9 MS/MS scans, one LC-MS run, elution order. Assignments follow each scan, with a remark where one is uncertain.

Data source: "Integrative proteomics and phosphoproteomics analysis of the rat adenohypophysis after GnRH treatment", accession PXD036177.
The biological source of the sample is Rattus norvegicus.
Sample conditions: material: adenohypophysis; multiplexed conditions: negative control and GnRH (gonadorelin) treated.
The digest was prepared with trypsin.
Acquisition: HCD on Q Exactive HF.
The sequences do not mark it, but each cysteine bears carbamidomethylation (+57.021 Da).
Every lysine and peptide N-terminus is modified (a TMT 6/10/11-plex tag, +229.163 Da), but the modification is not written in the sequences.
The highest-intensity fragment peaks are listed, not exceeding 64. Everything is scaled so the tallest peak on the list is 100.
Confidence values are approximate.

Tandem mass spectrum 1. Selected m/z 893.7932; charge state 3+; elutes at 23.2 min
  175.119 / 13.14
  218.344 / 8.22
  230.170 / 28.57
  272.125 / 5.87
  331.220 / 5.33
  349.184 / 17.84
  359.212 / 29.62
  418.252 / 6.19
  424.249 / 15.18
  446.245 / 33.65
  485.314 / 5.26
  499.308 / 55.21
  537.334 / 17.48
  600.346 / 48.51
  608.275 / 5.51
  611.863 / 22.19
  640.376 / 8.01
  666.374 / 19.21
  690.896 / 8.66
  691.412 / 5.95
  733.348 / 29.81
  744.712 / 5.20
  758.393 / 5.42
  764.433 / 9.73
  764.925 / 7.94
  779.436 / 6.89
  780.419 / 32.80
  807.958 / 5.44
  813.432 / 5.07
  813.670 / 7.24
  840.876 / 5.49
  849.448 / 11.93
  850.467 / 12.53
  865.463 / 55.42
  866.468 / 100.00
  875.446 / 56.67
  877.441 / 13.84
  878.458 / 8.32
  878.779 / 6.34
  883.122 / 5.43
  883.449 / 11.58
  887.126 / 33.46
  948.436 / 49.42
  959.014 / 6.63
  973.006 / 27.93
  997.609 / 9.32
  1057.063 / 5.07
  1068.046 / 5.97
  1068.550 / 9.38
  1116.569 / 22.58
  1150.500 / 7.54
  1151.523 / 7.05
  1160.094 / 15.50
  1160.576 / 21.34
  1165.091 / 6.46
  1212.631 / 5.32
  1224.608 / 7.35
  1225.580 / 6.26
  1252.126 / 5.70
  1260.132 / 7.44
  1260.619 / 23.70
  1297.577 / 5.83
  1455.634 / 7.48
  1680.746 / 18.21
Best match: ESPPKPQGTFSDSQPASESSR isolated at M+2 (0.99)
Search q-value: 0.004
Assigned peaks: 175.119: y1, 349.184: y3, 733.348: y7, 948.436: y9, 1150.500: y11, 1297.577: y12, 1455.634: y14, 1680.746: y16, 840.876: y16++, 1116.569: y19++, 744.712: y19+++, 359.212: b1, 446.245: b2, 997.609: b5, 499.308: b5++, 611.863: b7++, 640.376: b8++, 690.896: b9++, 764.433: b10++, 865.463: b12++, 973.006: b14++, 1165.091: b18++, 1252.126: b20++, 331.220: a1, 418.252: a2, 887.126: precursor-H2O+++, 230.170: whole tag

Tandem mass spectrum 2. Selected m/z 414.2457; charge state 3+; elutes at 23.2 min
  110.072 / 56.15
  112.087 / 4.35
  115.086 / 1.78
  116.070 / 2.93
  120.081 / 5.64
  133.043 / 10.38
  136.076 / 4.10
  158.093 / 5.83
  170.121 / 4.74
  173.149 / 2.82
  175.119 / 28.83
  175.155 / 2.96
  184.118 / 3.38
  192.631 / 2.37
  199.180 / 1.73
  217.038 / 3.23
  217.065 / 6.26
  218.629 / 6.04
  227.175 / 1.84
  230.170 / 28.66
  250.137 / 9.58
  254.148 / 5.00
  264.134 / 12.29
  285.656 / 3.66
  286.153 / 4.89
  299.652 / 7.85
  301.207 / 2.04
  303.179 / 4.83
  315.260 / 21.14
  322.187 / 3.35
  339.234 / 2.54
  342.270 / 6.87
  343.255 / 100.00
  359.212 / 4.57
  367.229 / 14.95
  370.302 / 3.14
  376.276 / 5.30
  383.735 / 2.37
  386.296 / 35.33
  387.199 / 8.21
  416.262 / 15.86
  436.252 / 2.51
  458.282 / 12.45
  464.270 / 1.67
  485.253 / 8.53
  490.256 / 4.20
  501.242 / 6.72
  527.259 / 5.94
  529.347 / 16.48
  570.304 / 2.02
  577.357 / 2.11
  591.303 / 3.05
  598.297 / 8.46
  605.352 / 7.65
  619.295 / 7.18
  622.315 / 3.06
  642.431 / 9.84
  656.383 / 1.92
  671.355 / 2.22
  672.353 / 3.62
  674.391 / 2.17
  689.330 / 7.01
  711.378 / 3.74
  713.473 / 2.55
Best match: HCALLLQR isolated at M+1 (0.99)
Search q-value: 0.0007
Assigned peaks: 175.119: y1, 303.179: y2, 416.262: y3, 529.347: y4, 642.431: y5, 713.473: y6, 367.229: b1, 184.118: b1++, 527.259: b2, 264.134: b2++, 598.297: b3, 299.652: b3++, 711.378: b4, 158.093: y1-NH3, 286.153: y2-NH3, 339.234: a1, 570.304: a3, 110.072: H immonium, 112.087: R-NH3 immonium, 133.043: C(cam) immonium, 230.170: whole tag

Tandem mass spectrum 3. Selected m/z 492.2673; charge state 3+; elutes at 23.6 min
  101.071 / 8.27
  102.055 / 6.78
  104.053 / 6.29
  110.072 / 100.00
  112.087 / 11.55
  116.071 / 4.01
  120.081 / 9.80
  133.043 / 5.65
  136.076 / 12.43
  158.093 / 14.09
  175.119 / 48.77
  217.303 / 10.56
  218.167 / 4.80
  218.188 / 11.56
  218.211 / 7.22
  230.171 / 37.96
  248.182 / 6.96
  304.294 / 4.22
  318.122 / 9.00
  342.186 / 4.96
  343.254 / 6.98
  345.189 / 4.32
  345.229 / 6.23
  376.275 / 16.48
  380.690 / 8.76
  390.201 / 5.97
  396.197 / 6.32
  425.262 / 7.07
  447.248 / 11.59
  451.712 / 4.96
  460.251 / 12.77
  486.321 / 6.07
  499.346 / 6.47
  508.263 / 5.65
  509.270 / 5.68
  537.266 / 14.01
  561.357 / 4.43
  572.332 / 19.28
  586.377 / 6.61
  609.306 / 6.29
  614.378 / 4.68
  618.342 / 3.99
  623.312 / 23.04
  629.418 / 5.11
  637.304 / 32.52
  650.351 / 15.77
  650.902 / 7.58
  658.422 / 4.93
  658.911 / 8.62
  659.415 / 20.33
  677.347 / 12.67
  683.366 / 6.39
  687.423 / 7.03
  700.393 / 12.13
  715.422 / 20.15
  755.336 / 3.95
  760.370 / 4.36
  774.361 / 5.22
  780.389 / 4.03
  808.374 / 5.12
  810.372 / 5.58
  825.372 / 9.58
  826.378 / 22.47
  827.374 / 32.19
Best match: IVGSEHYDVAR (0.99)
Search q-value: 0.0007 | Cleavage: one end was not made by the enzyme
Assigned peaks: 175.119: y1, 345.229: y3, 460.251: y4, 623.312: y5, 760.370: y6, 380.690: y6++, 343.254: b1, 499.346: b3, 586.377: b4, 715.422: b5, 158.093: y1-NH3, 687.423: a5, 102.055: E immonium, 110.072: H immonium, 112.087: R-NH3 immonium, 136.076: Y immonium, 230.171: whole tag

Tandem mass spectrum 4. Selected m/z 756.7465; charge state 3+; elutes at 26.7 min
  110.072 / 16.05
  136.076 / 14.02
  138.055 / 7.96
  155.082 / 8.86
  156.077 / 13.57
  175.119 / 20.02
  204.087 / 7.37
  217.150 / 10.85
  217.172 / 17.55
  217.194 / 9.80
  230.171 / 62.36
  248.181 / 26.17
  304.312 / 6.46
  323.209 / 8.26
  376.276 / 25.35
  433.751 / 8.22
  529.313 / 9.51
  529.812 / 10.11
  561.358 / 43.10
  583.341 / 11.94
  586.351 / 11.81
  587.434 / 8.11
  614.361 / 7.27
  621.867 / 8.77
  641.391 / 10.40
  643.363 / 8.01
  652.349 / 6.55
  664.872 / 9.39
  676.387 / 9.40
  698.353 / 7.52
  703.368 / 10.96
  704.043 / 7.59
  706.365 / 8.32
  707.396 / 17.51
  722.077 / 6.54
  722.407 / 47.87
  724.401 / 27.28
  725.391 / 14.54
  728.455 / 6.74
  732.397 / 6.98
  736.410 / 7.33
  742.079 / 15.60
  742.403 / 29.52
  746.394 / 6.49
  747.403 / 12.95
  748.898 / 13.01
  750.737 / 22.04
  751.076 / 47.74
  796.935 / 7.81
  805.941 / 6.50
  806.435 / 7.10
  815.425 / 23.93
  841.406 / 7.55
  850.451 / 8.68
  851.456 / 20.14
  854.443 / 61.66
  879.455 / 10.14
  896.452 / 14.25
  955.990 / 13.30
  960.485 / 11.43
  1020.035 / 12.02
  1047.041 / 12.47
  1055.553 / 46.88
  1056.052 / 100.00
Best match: unknown

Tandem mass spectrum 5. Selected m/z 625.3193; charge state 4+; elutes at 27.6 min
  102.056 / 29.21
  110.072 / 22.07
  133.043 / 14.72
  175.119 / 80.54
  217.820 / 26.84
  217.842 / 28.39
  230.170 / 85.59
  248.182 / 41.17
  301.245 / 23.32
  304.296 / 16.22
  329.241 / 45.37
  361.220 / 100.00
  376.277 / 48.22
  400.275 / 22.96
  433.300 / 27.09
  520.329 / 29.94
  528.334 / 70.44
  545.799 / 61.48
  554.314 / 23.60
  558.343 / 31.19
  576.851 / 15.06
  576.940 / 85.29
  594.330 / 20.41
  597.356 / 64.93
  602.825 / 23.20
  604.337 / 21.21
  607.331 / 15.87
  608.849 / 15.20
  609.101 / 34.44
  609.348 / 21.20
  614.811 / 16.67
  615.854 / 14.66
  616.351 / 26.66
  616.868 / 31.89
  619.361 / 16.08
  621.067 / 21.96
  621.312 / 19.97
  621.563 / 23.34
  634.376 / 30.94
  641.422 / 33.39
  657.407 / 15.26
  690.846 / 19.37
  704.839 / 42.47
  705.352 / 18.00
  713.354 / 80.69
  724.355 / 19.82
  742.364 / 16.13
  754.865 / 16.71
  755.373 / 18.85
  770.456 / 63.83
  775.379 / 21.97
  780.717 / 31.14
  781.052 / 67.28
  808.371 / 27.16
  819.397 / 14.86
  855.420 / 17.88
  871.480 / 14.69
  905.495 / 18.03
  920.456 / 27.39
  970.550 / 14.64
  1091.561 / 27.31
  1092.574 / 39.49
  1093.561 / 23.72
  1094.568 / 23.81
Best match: VAQLEAQCQEPCKDSVR plus a sodium ion in place of a proton (+21.982 Da), site not determined (0.90)
Assigned peaks: 175.119: y1, 361.220: y3, 545.799: y7++, 621.312: y8++, 576.940: y12+++, 329.241: b1, 400.275: b2, 528.334: b3, 641.422: b4, 770.456: b5, 301.245: a1, 621.067: precursor-NH3++++, 102.056: E immonium, 133.043: C(cam) immonium, 230.170: whole tag

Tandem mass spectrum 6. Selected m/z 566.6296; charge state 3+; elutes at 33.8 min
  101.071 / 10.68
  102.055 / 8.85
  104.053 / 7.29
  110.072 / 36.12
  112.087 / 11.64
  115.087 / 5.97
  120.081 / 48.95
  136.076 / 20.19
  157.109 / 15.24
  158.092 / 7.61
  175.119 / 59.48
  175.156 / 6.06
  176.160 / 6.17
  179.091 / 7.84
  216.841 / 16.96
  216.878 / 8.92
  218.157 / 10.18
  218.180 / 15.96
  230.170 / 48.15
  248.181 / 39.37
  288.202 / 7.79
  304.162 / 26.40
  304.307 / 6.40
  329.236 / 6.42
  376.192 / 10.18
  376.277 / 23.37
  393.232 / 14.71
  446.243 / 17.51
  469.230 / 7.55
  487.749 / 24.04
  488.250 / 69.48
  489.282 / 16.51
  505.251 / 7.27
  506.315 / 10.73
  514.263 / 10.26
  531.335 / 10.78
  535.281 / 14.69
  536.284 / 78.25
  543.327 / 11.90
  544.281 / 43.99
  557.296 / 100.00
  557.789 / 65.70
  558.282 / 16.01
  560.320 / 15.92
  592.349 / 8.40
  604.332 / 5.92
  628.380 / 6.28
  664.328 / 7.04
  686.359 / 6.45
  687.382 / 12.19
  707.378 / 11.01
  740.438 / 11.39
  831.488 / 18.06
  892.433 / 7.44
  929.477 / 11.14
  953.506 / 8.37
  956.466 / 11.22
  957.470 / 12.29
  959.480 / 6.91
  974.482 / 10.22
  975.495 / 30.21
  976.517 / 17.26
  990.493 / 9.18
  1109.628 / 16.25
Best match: VVDSGTSDFAISNR isolated at M+1 (0.99)
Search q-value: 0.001
Assigned peaks: 175.119: y1, 376.192: y3, 489.282: y4, 560.320: y5, 707.378: y6, 329.236: b1, 543.327: b3, 687.382: b5, 990.493: b8, 157.109: y1-H2O, 158.092: y1-NH3, 112.087: R-NH3 immonium, 120.081: F immonium, 230.170: whole tag

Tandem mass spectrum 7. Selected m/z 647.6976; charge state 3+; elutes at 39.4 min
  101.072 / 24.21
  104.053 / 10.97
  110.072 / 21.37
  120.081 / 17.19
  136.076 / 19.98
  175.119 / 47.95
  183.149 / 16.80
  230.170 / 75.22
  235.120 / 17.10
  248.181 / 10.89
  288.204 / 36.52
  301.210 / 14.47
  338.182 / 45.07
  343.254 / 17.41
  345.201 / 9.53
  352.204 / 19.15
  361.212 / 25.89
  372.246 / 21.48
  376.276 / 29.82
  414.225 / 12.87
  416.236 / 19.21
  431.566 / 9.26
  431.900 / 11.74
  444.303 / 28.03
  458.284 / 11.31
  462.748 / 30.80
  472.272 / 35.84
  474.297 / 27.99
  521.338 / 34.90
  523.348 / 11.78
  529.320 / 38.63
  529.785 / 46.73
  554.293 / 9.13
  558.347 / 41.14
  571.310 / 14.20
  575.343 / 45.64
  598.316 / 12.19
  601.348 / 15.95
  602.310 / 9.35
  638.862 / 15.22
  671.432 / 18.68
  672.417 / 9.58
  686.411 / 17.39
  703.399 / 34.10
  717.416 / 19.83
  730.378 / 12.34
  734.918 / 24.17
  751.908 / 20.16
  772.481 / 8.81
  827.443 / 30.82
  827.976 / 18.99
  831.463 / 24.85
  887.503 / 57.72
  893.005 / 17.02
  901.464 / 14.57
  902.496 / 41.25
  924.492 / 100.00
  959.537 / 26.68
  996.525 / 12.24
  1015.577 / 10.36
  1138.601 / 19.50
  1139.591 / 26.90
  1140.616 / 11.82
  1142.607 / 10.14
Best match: TLMQQALPPEAQQVR isolated at M+2 (0.99)
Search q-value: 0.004
Assigned peaks: 175.119: y1, 601.348: y5, 730.378: y6, 827.443: y7, 414.225: y7++, 924.492: y8, 462.748: y8++, 444.303: b2, 575.343: b3, 703.399: b4, 831.463: b5, 902.496: b6, 1015.577: b7, 101.072: Q immonium, 104.053: M immonium, 230.170: whole tag

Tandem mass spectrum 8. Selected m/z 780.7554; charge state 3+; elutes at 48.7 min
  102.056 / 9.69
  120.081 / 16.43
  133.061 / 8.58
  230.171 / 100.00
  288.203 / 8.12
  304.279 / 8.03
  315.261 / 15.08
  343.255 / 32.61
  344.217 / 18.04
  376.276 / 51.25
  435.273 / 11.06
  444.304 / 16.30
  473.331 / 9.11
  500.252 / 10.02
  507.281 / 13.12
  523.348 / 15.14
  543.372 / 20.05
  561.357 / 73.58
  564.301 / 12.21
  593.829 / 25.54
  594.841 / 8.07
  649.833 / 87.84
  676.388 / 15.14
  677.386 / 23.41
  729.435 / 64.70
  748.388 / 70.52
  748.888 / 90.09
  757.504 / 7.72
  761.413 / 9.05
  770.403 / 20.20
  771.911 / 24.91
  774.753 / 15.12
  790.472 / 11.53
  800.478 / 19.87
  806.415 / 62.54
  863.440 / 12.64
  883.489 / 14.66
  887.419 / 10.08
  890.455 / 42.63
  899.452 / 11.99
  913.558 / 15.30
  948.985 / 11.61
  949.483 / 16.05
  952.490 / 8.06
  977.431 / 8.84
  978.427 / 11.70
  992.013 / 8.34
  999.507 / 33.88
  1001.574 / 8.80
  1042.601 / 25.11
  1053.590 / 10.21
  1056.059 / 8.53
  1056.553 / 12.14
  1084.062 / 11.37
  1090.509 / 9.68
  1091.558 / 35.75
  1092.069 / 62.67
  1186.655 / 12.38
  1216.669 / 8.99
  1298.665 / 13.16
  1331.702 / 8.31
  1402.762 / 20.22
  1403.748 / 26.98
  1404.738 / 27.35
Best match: LTVADALEPVQFEDGQK with a sodium ion in place of a proton (+21.982 Da) (unlocalised) (0.90)
Assigned peaks: 376.276: y1, 561.357: y3, 676.388: y4, 1298.665: y9, 649.833: y9++, 806.415: y12++, 899.452: y14++, 948.985: y15++, 999.507: y16++, 343.255: b1, 444.304: b2, 543.372: b3, 729.435: b5, 800.478: b6, 913.558: b7, 1042.601: b8, 315.261: a1, 774.753: precursor-H2O+++, 102.056: E immonium, 120.081: F immonium, 230.171: whole tag, 949.483: y15++ 13C

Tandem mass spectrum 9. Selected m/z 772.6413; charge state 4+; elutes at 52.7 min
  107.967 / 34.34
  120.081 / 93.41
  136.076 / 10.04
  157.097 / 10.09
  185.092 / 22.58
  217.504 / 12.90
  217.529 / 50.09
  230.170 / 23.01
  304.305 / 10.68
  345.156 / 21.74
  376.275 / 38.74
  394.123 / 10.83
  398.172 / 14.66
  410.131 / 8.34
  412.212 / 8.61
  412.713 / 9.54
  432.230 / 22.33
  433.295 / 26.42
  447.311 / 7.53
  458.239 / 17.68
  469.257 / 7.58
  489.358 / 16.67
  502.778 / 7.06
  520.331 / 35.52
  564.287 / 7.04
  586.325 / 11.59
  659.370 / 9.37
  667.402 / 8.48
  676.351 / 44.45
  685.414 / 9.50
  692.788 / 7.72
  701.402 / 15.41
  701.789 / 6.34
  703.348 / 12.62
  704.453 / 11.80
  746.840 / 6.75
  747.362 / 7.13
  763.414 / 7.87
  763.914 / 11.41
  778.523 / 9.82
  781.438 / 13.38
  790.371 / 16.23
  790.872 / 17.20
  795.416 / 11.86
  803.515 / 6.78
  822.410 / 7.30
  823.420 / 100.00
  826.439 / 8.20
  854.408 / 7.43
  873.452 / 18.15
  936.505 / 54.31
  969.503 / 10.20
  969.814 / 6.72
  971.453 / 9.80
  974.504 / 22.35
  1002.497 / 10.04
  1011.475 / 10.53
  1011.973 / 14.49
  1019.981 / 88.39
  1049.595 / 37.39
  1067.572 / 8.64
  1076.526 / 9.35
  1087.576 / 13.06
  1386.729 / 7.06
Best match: SDPFFILPSFQSESSTPSTGGFSGK and a sodium ion in place of a proton (+21.982 Da), position not fixed by the fragments (0.90)
Assigned peaks: 376.275: y1, 433.295: y2, 520.331: y3, 667.402: y4, 781.438: y6, 969.503: y8, 790.371: y14++, 854.408: y15++, 971.453: y17++, 1019.981: y18++, 1076.526: y19++, 432.230: b2, 676.351: b4, 823.420: b5, 936.505: b6, 1049.595: b7, 1011.475: y18-NH3++, 157.097: internal PS-CO, 185.092: internal PS, 120.081: F immonium, 230.170: whole tag, 790.872: y14++ 13C, 1011.973: y18-NH3++ 13C